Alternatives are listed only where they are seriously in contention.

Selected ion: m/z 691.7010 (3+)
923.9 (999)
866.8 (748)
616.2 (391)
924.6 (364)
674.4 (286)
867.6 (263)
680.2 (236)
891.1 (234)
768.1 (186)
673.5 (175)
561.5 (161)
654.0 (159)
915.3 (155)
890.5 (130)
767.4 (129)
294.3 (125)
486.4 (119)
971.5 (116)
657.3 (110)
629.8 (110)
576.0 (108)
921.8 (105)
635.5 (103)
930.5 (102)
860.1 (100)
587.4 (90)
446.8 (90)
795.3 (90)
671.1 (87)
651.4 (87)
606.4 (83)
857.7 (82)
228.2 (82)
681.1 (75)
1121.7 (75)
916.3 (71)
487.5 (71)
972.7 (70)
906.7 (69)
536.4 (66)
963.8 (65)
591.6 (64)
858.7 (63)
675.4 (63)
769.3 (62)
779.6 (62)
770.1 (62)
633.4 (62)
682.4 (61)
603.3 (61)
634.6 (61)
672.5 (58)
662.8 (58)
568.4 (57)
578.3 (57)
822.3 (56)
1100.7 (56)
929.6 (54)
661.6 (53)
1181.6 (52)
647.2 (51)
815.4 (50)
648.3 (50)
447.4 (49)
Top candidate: NINPEKIEQDIKDLEFK
Confidence: 99%
Mods: none
Chemical formula: C92H149N23O31
Calculated monoisotopic mass: 2072.0790 Da
Backbone bonds with an ion: 8 of 16
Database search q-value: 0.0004
Observed mass: 2072.081 Da
Annotated peaks: 228.2 -> b2 | 294.3 -> y2 | 446.8 -> y7(2+) | 536.4 -> y4 | 591.6 -> b10(2+) | 616.2 -> y15(3+) | 651.4 -> y5 | 654.0 -> y16(3+) | 779.6 -> y6 | 866.8 -> y14(2+) | 890.5 -> b15(2+) | 923.9 -> y15(2+) | 1181.6 -> b10

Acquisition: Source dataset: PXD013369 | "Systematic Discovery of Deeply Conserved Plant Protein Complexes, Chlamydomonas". The sample is from Chlamydomonas reinhardtii. The digesting enzyme was trypsin. Low-resolution MS/MS; allow 0.5 m/z on fragment masses.